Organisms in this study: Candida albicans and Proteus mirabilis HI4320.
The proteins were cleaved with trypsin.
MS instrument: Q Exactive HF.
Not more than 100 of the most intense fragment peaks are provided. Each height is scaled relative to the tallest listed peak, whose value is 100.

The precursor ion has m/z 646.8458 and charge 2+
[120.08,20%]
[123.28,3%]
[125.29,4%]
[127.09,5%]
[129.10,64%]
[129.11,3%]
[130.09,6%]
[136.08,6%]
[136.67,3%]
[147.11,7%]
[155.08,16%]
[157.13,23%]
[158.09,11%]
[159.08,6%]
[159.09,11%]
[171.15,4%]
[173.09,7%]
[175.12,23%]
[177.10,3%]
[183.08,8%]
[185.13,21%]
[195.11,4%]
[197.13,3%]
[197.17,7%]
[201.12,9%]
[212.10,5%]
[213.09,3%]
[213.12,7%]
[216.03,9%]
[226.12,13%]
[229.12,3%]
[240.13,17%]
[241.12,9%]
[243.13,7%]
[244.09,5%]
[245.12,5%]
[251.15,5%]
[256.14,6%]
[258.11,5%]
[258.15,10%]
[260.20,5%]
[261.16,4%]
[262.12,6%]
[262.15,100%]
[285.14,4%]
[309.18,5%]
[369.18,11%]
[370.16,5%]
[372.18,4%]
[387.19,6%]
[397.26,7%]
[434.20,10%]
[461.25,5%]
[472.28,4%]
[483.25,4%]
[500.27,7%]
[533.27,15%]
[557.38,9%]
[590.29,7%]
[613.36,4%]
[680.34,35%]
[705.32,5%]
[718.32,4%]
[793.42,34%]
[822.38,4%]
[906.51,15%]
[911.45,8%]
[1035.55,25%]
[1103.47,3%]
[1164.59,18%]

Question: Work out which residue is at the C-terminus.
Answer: Arginine, written R.

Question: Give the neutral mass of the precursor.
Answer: With 1.00728 as the proton mass, (m/z − 1.00728) × 2 = 1291.677 Da.

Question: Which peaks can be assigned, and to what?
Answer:
  120.08 imm(F)
  129.11 imm(R)
  158.09 y1-17
  175.12 y1
  240.13 b2-18
  241.12 b2-17
  243.13 internal EL
  245.12 y2-17
  258.15 b2
  261.16 internal LF
  262.15 y2
  369.18 b3-18
  370.16 b3-17
  372.18 internal EEL
  387.19 b3
  434.20 y4
  472.28 a4
  483.25 b4-17
  500.27 b4
  533.27 y5
  613.36 b5
  680.34 y6
  793.42 y7
  906.51 y8
  1035.55 y9
  1164.59 y10

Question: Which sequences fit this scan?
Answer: KEELLFVGDSR
ID confidence: 99%
Looks chimeric with: VETHNHPTAISPWPGAATGSGGEIRDEGATGR/5 at m/z 646.51, with b2 229.12, y5 461.25, y6 590.29, y7 705.32, b6 718.32